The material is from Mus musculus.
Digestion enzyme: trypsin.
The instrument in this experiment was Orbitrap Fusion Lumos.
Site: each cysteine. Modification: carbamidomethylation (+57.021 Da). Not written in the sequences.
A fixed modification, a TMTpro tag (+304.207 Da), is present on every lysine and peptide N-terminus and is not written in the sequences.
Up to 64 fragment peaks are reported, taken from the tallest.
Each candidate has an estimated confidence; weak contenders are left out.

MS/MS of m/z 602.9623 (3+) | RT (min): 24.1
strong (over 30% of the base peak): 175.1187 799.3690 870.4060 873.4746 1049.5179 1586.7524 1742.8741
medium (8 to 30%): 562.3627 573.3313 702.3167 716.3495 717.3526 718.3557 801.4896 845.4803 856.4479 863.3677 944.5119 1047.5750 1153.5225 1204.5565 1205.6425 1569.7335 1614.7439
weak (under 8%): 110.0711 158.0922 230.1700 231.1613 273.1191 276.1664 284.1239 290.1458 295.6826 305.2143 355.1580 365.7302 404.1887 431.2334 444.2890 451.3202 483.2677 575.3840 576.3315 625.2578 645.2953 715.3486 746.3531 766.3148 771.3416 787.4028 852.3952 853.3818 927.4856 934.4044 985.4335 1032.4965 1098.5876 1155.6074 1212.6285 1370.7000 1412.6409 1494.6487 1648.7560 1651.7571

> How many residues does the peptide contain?
Length: 15 residues.

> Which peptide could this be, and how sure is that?
  REPADAPGGGTGM(ox)DR (almost certain)

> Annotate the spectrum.
158.0922 (y1-17) | 175.1187 (y1) | 231.1613 (b1^2) | 273.1191 (y2-17) | 284.1239 (int PAD) | 290.1458 (y2) | 295.6826 (b2^2) | 305.2143 (tag ion) | 355.1580 (int PADA) | 562.3627 (a2) | 573.3313 (b2-17) | 645.2953 (y7-64) | 702.3167 (y8-64) | 766.3148 (y8) | 799.3690 (y9-64) | 845.4803 (a5) | 856.4479 (b5-17) | 863.3677 (y9) | 870.4060 (y10-64) | 873.4746 (b5) | 927.4856 (b6-17) | 934.4044 (y10) | 944.5119 (b6) | 985.4335 (y11-64) | 1098.5876 (b8) | 1153.5225 (y13-64) | 1155.6074 (b9) | 1212.6285 (b10) | 1370.7000 (b12) | 1614.7439 (b14-18)

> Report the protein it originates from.
Scaffold attachment factor B1 (Safb, D3YXK2), residues 317 to 331.

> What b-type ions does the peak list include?
b1, b2, b5, b6, b8, b9, b10 and b12.

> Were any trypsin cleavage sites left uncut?
1, after R1.

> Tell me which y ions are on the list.
y1, y2, y8, y9 and y10.